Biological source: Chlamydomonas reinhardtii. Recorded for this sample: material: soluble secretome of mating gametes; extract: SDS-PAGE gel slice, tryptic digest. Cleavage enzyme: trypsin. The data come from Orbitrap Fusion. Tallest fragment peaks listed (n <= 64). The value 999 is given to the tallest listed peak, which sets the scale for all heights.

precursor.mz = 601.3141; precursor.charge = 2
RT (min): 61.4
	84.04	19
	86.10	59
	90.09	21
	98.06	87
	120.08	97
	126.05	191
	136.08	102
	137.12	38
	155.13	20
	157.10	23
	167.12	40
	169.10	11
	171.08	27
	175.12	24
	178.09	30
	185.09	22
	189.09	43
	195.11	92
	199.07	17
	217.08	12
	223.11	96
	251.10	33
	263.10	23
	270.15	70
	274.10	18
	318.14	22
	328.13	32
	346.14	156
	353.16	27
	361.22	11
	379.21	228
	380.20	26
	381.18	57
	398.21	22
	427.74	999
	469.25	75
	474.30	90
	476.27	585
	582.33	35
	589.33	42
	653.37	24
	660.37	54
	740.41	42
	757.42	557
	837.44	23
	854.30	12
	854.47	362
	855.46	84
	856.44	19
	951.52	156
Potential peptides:
  YSPPPADIVSR, probability 0.99
Modified residues: none; Monoisotopic mass: 1200.6139 Da; Error: -0.2 ppm; Cleavages seen: 8 of 10; Protein's organism: Chlamydomonas reinhardtii; Neutral mass: 1200.614 Da; Order not fixed by the main ion series: Y1-S2, V9-S10
Matched peaks: 86.10 is imm(L/I), 136.08 is imm(Y), 157.10 is internal-SP-CO, 167.12 is internal-PP-CO, 169.10 is internal-PA, 175.12 is y1+, 185.09 is internal-SP, 195.11 is internal-PP, 223.11 is a2+, 251.10 is b2+, 361.22 is y3+, 379.21 is y7++, 427.74 is y8++, 474.30 is y4+, 476.27 is y9++, 589.33 is y5+, 660.37 is y6+, 757.42 is y7+, 854.47 is y8+, 951.52 is y9+